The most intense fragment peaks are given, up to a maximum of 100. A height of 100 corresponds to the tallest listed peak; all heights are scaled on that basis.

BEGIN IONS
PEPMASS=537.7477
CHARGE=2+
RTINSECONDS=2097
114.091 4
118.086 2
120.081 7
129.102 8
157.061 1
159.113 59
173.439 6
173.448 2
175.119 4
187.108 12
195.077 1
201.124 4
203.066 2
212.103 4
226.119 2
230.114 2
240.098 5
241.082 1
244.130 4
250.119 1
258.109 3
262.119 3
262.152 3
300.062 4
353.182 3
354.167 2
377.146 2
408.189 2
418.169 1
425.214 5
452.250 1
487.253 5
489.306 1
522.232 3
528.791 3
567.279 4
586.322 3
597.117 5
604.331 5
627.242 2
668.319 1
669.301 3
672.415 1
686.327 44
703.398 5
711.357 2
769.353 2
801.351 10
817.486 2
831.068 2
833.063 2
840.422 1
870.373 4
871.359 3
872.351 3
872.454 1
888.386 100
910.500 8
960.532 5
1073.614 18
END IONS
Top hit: SVSDFNYSR
Est. probability: 0.99
Error: +2.8 ppm
Explained intensity: 66%
Bond coverage: 6 of 8
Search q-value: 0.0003
Stretches of unproven order: S1-V2, F5-N6
Identified fragments:
120.081 imm(F)
159.113 a2
175.119 y1
187.108 b2
203.066 internal SD
262.119 internal FN
262.152 y2
377.146 internal DFN
408.189 y3-NH3
425.214 y3
522.232 y4-NH3
668.319 y5-H2O
669.301 y5-NH3
686.327 y5
801.351 y6
870.373 y7-H2O
871.359 y7-NH3
888.386 y7

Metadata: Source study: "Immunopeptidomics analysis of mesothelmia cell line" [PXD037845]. Organism: Homo sapiens. Undigested sample; no protease applied. Analysis was carried out on Orbitrap Fusion.